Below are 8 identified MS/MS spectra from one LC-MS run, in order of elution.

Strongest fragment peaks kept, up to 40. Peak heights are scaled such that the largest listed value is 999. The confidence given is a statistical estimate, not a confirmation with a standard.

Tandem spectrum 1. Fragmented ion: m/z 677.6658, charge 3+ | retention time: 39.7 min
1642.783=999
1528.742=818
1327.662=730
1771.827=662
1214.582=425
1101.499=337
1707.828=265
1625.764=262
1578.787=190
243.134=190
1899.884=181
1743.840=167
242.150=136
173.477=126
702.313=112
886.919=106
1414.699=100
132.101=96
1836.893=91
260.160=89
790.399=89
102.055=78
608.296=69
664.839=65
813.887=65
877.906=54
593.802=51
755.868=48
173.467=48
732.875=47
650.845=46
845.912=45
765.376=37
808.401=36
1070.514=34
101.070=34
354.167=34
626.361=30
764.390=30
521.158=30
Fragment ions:
- y1 +L, 132.10
- y2 +Q, 260.16
- b6, 702.31
- b9 +QRD, 1101.50
- b10 +L, 1214.58
- b11 +I, 1327.66
- b12 +S, 1414.70
- b13 +N, 1528.74
- b14 +N, 1642.78
- b15 +E, 1771.83
- b16 +Q, 1899.88
- y2-H2O, 242.15
- y2-NH3, 243.13
- b13-H2O²⁺, 755.87
- b14-CH4SO, 1578.79
- b14-NH3, 1625.76
- b15-CH4SO, 1707.83
- b15-NH3²⁺, 877.91
- a15, 1743.84
- imm(Q), 101.07
- imm(E), 102.06
Putative peptide: KPVM[+15.9949]DDQRDLISNNEQL - firm
Mods: oxidation on M4; Mass error: +0.8 ppm; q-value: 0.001

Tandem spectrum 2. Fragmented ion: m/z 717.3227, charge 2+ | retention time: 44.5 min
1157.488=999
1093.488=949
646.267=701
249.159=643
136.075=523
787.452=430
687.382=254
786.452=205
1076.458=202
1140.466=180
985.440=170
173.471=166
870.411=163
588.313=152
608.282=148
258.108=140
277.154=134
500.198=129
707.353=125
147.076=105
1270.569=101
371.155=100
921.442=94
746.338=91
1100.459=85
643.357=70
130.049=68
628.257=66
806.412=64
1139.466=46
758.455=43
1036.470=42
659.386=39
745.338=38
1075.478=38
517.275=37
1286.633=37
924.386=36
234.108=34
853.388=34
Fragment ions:
- y2 +TN, 234.11
- y5 +RAM[+15.9949], 608.28
- y6 +V, 707.35
- y7 +Y, 870.41
- y8 +D, 985.44
- y9 +D, 1100.46
- y10 +G, 1157.49
- y11 +L, 1270.57
- b2 +YL, 277.15
- y7-CH4SO, 806.41
- y7-NH3, 853.39
- y8-CH4SO, 921.44
- y10-CH4SO, 1093.49
- y10-H2O, 1139.47
- y10-NH3, 1140.47
- b9-NH3, 1036.47
- a2, 249.16
- imm(Y), 136.08
Putative peptide: YLGDDYVRAM[+15.9949]TN - firm
Mods: oxidation on M10; Mass error: +1.1 ppm; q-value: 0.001

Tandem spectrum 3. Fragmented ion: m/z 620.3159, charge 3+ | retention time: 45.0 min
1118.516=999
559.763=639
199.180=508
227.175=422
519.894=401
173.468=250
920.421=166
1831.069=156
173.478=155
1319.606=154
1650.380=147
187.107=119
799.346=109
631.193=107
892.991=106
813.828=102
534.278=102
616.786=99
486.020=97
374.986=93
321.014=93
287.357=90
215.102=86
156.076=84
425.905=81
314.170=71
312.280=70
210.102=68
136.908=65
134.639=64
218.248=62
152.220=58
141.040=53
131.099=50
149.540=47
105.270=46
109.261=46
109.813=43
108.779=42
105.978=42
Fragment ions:
- y1 +H, 156.08
- y4 +HLQ, 534.28
- y7 +EQE, 920.42
- y9 +PT, 1118.52
- y9²⁺, 559.76
- y10²⁺ +N, 616.79
- y11 +S, 1319.61
- b2 +IL, 227.18
- a2, 199.18
- internal-VS, 187.11
- internal-VD, 215.10
- internal-VDV, 314.17
Putative peptide: ILVDVSNPTEQEHLQH - good
Mods: none; Mass error: +2.0 ppm; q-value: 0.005

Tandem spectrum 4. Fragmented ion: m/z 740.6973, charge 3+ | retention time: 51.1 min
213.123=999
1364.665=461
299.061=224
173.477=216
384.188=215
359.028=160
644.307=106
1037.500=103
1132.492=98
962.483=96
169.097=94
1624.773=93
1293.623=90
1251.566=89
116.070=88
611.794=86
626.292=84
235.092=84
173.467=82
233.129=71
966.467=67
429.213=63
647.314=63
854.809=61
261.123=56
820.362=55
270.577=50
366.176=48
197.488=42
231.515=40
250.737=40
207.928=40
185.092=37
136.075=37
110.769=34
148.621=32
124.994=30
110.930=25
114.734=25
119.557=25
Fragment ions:
- y1 +P, 116.07
- y2 +P, 213.12
- b9, 966.47
- b10 +A, 1037.50
- b13²⁺ +GGA, 611.79
- b14 +A, 1293.62
- b14²⁺, 647.31
- b15 +A, 1364.67
- b17 +PY, 1624.77
- internal-PA, 169.10
- internal-PY-CO, 233.13
- internal-PY, 261.12
- internal-PASQ, 384.19
- internal-PPAY, 429.21
- internal-PYPASQ, 644.31
- imm(Y), 136.08
Putative peptide: GPPAYHETLAGGAAAPYPASQPP - good
Mods: none; Mass error: +2.4 ppm; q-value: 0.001

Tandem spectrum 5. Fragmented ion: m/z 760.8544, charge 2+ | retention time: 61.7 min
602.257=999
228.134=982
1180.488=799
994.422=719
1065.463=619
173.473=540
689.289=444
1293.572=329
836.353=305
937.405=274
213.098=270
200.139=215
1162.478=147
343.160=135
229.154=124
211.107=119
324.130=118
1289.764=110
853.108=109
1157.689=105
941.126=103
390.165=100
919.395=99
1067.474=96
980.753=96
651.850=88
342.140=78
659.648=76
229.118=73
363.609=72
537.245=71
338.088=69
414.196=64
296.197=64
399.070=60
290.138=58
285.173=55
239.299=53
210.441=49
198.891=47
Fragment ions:
- y2 +HG, 213.10
- y3 +E, 342.14
- y5 +PY, 602.26
- y6 +S, 689.29
- y7 +F, 836.35
- y8 +T, 937.41
- y9 +G, 994.42
- y10 +A, 1065.46
- y11 +D, 1180.49
- y12 +I, 1293.57
- b2 +IN, 228.13
- y3-H2O, 324.13
- y8-H2O, 919.40
- y11-H2O, 1162.48
- b2-NH3, 211.11
- a2, 200.14
- internal-ID, 229.12
- internal-NID, 343.16
- internal-PYE, 390.17
- internal-NIDA, 414.20
Putative peptide: INIDAGTFSPYEHG - firm
Mods: none; Mass error: -0.0 ppm; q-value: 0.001

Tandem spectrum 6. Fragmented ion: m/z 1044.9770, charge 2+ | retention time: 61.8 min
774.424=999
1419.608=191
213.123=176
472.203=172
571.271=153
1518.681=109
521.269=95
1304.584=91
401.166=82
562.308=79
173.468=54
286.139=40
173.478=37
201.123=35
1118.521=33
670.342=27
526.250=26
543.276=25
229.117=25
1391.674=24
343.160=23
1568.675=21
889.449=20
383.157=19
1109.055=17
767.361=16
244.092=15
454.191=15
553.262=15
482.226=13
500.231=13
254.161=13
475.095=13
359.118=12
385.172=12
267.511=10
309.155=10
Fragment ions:
- y2 +PP, 213.12
- y5 +PPN, 521.27
- y7 +PR, 774.42
- y8 +D, 889.45
- y10 +ND, 1118.52
- y12 +GE, 1304.58
- y13 +D, 1419.61
- y14 +V, 1518.68
- b2 +DL, 229.12
- b3 +G, 286.14
- b4 +D, 401.17
- b5 +A, 472.20
- b6 +V, 571.27
- b7 +V, 670.34
- b15, 1568.68
- y3-H2O, 309.16
- b4-H2O, 383.16
- b5-H2O, 454.19
- b6-H2O, 553.26
- b8-H2O, 767.36
- a2, 201.12
- a6, 543.28
- internal-EN, 244.09
- internal-PR, 254.16
- internal-GDAV, 343.16
- internal-END, 359.12
- internal-PRPPN, 562.31
Putative peptide: DLGDAVVDGENDDPRPPNPP - firm
Mods: none; Mass error: -0.1 ppm; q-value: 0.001

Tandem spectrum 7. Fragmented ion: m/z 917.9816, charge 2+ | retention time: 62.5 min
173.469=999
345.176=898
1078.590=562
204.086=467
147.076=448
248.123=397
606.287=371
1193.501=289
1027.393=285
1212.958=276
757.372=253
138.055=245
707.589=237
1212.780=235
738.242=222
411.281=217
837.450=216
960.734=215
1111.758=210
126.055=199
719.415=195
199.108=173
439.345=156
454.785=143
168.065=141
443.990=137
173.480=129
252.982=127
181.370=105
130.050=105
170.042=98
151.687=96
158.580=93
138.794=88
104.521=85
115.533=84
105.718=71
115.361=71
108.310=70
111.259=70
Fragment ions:
- y1 +Q, 147.08
- y2 +T, 248.12
- y3 +P, 345.18
- y7, 757.37
- b9, 837.45
- b11 +LQ, 1078.59
- y1-NH3, 130.05
Putative peptide: LPGSSQPAVLQPSVEPTQ - good
Mods: none; Mass error: +0.8 ppm; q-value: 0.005

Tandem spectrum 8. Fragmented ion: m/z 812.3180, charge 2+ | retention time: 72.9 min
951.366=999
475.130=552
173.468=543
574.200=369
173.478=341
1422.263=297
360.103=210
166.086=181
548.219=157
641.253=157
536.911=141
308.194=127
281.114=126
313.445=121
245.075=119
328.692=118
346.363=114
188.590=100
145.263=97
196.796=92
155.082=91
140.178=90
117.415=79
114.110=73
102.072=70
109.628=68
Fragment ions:
- y1 +F, 166.09
- y2 +D, 281.11
- y9, 951.37
- b3 +DDE, 360.10
- b4 +D, 475.13
- b5 +V, 574.20
- internal-GP, 155.08
- internal-DE, 245.08
Putative peptide: DDEDVVGPGQESDDF - good
Mods: none; Mass error: -0.3 ppm; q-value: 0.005

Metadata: Organism of origin: Homo sapiens. Conditions of this sample: material: B lymphoblastoid cells (EBV-transformed), HLA-DQ8 immunopurified peptides; extract: anti-HLA-DQ immunoaffinity, acid elution. Enzyme field: none; sample not digested. The experiment used Orbitrap Fusion as its mass spectrometer.